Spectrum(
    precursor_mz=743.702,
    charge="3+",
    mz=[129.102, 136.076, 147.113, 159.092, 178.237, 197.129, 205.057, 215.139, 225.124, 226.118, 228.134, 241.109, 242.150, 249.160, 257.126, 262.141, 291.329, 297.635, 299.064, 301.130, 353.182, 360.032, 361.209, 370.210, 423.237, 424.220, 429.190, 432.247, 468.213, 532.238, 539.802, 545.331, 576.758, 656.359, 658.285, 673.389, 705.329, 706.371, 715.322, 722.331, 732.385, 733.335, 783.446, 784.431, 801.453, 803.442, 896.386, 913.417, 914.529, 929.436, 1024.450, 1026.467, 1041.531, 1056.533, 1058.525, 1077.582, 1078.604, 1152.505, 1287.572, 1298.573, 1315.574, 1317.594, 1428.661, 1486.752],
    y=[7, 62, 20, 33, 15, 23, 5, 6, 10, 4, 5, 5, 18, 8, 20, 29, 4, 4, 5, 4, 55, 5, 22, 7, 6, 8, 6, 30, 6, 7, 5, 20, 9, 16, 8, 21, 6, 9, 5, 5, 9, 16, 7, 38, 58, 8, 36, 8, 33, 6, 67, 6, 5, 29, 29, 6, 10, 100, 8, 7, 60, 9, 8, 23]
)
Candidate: [-17.0265]-QLQDQHYQQYIQQLAVDK, 0.99
Mods: cyclisation to pyroglutamate on the N-terminus
Backbone bonds with an ion: 15 of 17
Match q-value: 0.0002
Protein match: Golgi resident protein GCP60 isoform X1 (LOC113496039, A0A7E5VRJ0)
Residues: 214-231
Taxon: Trichoplusia ni
Neutral mass: 2228.084 Da
Residues the ladder does not order: Q1-L2, Q5-H6
Fragment assignments:
m/z 129.10: y1-H2O
m/z 136.08: imm Y
m/z 147.11: y1
m/z 197.13: a2
m/z 225.12: b2
m/z 242.15: LQ internal
m/z 257.13: QQ internal
m/z 262.14: y2
m/z 301.13: HY internal
m/z 353.18: b3
m/z 361.21: y3
m/z 370.21: IQQ internal
m/z 429.19: QHY internal
m/z 432.25: y4
m/z 468.21: b4
m/z 545.33: y5
m/z 576.76: b9(2+)
m/z 656.36: y6-NH3
m/z 658.29: b10(2+)
m/z 673.39: y6
m/z 705.33: a6
m/z 715.32: b6-H2O
m/z 733.34: b6
m/z 783.45: y7-H2O
m/z 784.43: y7-NH3
m/z 801.45: y7
m/z 896.39: b7
m/z 914.53: y8
m/z 1024.45: b8
m/z 1077.58: y9
m/z 1152.51: b9
m/z 1287.57: a10
m/z 1315.57: b10
m/z 1428.66: b11

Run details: The study's record names Spodoptera frugiperda and Trichoplusia ni. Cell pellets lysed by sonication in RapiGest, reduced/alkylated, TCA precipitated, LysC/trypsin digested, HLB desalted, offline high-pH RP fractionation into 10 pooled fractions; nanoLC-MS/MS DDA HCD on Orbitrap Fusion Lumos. Experimental condition: strain: High Five; material: cells; extract: tryptic peptides, high pH reversed-phase prefractionated; method: MaxQuant Andromeda peak list, HCD FTMS. Proteins were cut into peptides with trypsin. Fragment m/z values are singly charged equivalents where a charge could be assigned, and as recorded otherwise.